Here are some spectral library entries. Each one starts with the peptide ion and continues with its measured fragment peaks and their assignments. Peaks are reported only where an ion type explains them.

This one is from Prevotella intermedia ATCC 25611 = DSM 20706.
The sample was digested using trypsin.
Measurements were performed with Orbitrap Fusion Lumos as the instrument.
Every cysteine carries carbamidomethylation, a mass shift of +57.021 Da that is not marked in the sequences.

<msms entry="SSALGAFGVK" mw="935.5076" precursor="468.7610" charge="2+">
<mz>86.096 101.071 120.081 129.065 129.102 130.086 147.076 147.113 157.060 175.071 228.098 246.108 333.155 450.270 578.330 691.414 762.451</mz>
<intensity>10000 2203 2922 3220 4331 1915 4846 2377 3760 2489 8164 2520 1882 3179 8979 2764 3999</intensity>
<assignment>"imm(L/I)" "int GA-CO" "imm(F)" "int GA" "y1-H2O" "y1-NH3" "a2" "y1" "b2-H2O" "b2" "b3-H2O" "b3" "int GAFG" "y4" "y6" "y7" "y8"</assignment>
</msms>
Certainty: 0.99

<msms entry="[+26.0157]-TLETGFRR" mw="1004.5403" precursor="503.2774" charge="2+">
<mz>86.096 112.087 120.080 175.119 213.160 241.154 318.682 383.203 439.745 494.273 518.283 535.310 619.330 636.356 748.372 765.399</mz>
<intensity>4670 3104 1620 8563 10000 3030 8125 1270 8500 1384 2808 1679 6175 2670 8943 3434</intensity>
<assignment>"imm(L/I)" "imm(R-NH3)" "imm(F)" "y1" "a2" "b2" "y5(2+)" "y6(2+)" "y7(2+)" "p-H2O(2+)" "y4-NH3" "y4" "y5-NH3" "y5" "y6-NH3" "y6"</assignment>
</msms>
Certainty: 0.90

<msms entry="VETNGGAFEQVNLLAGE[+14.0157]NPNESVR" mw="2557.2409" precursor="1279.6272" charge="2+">
<mz>120.080 175.118 201.123 229.093 229.118 274.187 277.118 300.130 361.219 405.177 490.262 611.279 612.266 629.288 684.330 701.357 759.335 798.373 815.401 887.390 958.459 998.446 1015.479 1033.457 1069.492 1086.516 1199.600 1312.684 1409.702 1426.727 1525.795 1636.831 1653.852 1782.894 1929.960</mz>
<intensity>509 1631 621 499 875 558 561 474 1917 988 588 573 712 493 764 6343 553 616 3582 541 1212 660 8438 521 617 10000 5801 2683 743 6919 3176 669 2192 1887 1598</intensity>
<assignment>"imm(F)" "y1" "a2" "int NGG" "b2" "y2" "int FE" "int NGGA" "y3" "int FEQ" "y4" "b7-H2O" "b7-NH3" "b7" "y6-NH3" "y6" "b8-NH3" "y7-NH3" "y7" "b9-H2O" "y8" "y9-NH3" "y9" "b10" "y10-NH3" "y10" "y11" "y12" "y13-NH3" "y13" "y14" "y15-NH3" "y15" "y16" "y17"</assignment>
</msms>
Certainty: 0.90